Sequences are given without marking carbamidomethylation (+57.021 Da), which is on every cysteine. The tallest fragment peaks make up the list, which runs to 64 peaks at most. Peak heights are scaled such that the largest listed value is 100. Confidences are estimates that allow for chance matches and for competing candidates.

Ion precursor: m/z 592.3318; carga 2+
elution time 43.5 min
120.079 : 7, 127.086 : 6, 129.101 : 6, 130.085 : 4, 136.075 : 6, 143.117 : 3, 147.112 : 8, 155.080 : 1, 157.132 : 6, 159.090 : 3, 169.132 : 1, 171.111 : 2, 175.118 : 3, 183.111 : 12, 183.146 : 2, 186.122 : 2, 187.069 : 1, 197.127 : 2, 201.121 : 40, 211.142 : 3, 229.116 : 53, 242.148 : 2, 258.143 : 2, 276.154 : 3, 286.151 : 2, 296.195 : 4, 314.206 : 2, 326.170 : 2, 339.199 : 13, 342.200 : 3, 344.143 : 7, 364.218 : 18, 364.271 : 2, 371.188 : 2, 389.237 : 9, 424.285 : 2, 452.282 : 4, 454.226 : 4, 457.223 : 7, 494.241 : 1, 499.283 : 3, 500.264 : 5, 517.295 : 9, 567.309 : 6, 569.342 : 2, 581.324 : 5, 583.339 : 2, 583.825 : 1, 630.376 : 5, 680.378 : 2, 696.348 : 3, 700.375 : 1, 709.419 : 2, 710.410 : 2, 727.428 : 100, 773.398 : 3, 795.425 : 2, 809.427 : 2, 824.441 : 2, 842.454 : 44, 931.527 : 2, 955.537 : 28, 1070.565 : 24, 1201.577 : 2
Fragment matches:
ion	m/z
y1-H2O	129.10
y1-NH3	130.09
y1	147.11
int. PL-CO	183.15
a2	201.12
int. PL	211.14
b2	229.12
int. LQ	242.15
y2-H2O	258.14
y2	276.15
a3	314.21
int. IDP	326.17
int. PLQ	339.20
b3	342.20
int. DID	344.14
y6^2	364.22
int. QLE	371.19
y3	389.24
int. PLQL	452.28
int. DPLQ	454.23
b4	457.22
y4-H2O	499.28
y4-NH3	500.26
y4	517.30
int. PLQLE	581.32
y5	630.38
y6-H2O	709.42
y6	727.43
b7	795.43
y7-H2O	824.44
y7	842.45
y8	955.54
y9	1070.57
Suggested sequence: LDIDPLQLEK
Confidence in the match: almost certain
Next best: none close
PTMs: none | Calculated mass: 1182.6496 Da | Precursor error: -0.5 ppm | Matched intensity: 82% | Bonds covered: 9 of 9 | Order taken from the database: none

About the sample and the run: The digesting enzyme was trypsin. Precursors were fragmented using HCD; instrument: Orbitrap Exploris 480.